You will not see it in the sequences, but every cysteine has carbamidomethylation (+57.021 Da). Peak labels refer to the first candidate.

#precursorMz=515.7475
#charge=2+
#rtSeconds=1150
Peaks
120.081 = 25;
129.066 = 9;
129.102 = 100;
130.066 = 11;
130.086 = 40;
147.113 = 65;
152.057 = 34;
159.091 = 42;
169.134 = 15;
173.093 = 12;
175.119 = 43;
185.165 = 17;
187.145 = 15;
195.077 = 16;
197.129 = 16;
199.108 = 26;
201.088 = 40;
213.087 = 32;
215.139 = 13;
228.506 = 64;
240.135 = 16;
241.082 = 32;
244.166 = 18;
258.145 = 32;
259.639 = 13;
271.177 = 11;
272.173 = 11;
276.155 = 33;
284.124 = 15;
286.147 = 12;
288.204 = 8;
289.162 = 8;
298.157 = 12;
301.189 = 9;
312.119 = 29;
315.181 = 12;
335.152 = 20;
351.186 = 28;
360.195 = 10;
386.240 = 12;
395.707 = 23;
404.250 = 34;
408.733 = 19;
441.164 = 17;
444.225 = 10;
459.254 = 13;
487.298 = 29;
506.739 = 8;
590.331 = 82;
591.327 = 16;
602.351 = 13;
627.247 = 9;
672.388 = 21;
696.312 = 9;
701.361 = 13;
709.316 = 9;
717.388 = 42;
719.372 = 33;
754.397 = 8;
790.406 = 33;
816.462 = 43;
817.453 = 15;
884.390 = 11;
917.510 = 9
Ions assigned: 147.11 (y1 +K); 276.16 (y2 +E); 404.25 (y3 +K); 590.33 (y4 +W); 719.37 (y5 +E); 360.20 (y5^2); 790.41 (y6 +A); 395.71 (y6^2); 241.08 (b2 +(pyro)-QE); 312.12 (b3 +A); 441.16 (b4 +E); 627.25 (b5 +W); 884.39 (b7 +KE); 129.10 (y1-H2O); 130.09 (y1-NH3); 258.15 (y2-H2O); 386.24 (y3-H2O); 701.36 (y5-H2O); 351.19 (y5-H2O^2); 213.09 (a2); 284.12 (a3); 506.74 (prec-H2O^2); 173.09 (int(EA-CO)); 201.09 (int(EA)); 315.18 (int(WK)); 444.23 (int(EWK)); 159.09 (W immonium)
Proposed sequence: (pyro)-QEAEWKEK [confident, 99%]
Elemental formula: C46H67N11O16 | Matched intensity: 54% | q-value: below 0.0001 | Protein match: Clathrin light chain A (CLTA, P09496) | Location: 131-138 | Stretches of unproven order: Q1-E2

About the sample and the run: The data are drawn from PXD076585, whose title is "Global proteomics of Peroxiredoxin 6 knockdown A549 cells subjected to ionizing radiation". Species: Homo sapiens. The sample: strain: A549; material: cells. Enzyme: trypsin. Acquisition details: instrument Orbitrap Exploris 480, fragmentation HCD.